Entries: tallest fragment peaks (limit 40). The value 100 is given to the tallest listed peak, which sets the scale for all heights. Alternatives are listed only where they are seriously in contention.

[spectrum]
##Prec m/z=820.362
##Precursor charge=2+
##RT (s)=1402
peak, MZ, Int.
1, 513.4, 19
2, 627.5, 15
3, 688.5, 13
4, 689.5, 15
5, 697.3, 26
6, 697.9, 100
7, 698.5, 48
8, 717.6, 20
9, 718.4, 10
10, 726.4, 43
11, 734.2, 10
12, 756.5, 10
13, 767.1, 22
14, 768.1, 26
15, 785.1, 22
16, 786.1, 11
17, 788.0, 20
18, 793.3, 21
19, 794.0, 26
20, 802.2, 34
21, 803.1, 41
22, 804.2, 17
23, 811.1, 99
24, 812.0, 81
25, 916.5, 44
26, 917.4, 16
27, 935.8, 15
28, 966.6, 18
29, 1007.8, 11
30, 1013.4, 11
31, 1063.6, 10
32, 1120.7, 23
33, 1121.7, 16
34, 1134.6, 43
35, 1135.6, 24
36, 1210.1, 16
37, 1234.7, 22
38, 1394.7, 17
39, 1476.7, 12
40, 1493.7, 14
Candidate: STGC[Carbamidomethyl]NGFC[Carbamidomethyl]ENGPIVK
Conf.: very strong, 99%
Explained intensity: 47% | Cleavages seen: 10 of 14 | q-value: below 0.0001 | Neutral mass: 1638.709 Da
Ions assigned: 513.4 -> y5; 627.5 -> y6; 756.5 -> y7; 916.5 -> y8; 1063.6 -> y9; 1120.7 -> y10; 1234.7 -> y11; 1394.7 -> y12; 697.9 -> y12²⁺; 726.4 -> y13²⁺; 1013.4 -> b9; 1493.7 -> b14; 768.1 -> y14-H2O²⁺; 1476.7 -> b14-NH3; 811.1 -> precursor-H2O²⁺; 917.4 -> y8 isotope; 1121.7 -> y10 isotope

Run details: Sample from Eubacterium limosum. Recorded for this sample: strain: ATCC 8486; material: cells; medium: defined medium with 50 mM proline betaine; treatment: growth substrate proline betaine. Proteins were cut into peptides with trypsin. MS used: Orbitrap Fusion. MS2 resolution: low (0.5 m/z tolerance).